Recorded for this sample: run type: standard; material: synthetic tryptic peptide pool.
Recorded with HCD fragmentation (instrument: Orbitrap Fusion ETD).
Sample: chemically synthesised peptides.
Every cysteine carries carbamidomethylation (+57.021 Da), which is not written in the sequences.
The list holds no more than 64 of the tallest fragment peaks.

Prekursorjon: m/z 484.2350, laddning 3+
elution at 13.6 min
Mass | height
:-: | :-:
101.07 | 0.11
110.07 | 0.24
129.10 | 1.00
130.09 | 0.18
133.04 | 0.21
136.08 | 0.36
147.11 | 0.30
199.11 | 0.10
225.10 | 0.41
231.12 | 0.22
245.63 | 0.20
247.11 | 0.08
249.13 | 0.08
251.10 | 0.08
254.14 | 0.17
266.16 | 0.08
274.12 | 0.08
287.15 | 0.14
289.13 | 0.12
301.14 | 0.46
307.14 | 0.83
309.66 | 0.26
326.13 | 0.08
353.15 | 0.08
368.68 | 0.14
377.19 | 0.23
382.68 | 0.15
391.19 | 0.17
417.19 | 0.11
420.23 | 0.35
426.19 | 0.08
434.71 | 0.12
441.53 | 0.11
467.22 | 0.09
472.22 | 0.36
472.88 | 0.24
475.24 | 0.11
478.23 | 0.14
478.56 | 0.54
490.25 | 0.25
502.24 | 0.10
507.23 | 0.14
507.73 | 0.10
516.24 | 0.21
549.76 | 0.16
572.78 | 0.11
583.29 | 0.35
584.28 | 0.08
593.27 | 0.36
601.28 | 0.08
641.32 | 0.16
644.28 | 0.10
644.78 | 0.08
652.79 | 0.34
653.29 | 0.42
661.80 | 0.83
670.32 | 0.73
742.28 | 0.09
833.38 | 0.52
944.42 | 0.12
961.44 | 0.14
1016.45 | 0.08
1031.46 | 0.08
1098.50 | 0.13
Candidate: KHSHQYSYLCK
Match confidence: 0.99
Could also be: none in contention
Modifications: only the fixed ones | Mass error: +0.6 ppm | Backbone bonds with an ion: 10 of 10 | Precursor neutral mass: 1449.683 Da | Stretches of unproven order: none
Marked peaks: [(101.07, "immonium Q"), (110.07, "immonium H"), (129.10, "y1-H2O"), (130.09, "y1-NH3"), (133.04, "immonium C(cam)"), (136.08, "immonium Y"), (147.11, "y1"), (225.10, "int. HS"), (245.63, "b4++"), (249.13, "b2-NH3"), (251.10, "int. YS"), (266.16, "b2"), (274.12, "int. LC"), (289.13, "y2-H2O"), (301.14, "b5-NH3++"), (307.14, "y2"), (309.66, "b5++"), (353.15, "int. SHQ"), (382.68, "b6-NH3++"), (391.19, "b6++"), (420.23, "y3"), (426.19, "b7-NH3++"), (434.71, "b7++"), (441.53, "y10+++"), (472.22, "y7-H2O++"), (478.23, "precursor-H2O+++"), (478.56, "precursor-NH3+++"), (490.25, "b4"), (507.23, "b8-H2O++"), (507.73, "b8-NH3++"), (516.24, "b8++"), (549.76, "y8++"), (572.78, "b9++"), (583.29, "y4"), (593.27, "y9++"), (601.28, "b5-NH3"), (644.28, "b10-NH3++"), (644.78, "b10-NH3++ isotope"), (652.79, "b10++"), (653.29, "y5-NH3"), (661.80, "y10++"), (670.32, "y5"), (833.38, "y6"), (944.42, "y7-NH3"), (961.44, "y7"), (1031.46, "b8"), (1098.50, "y8")]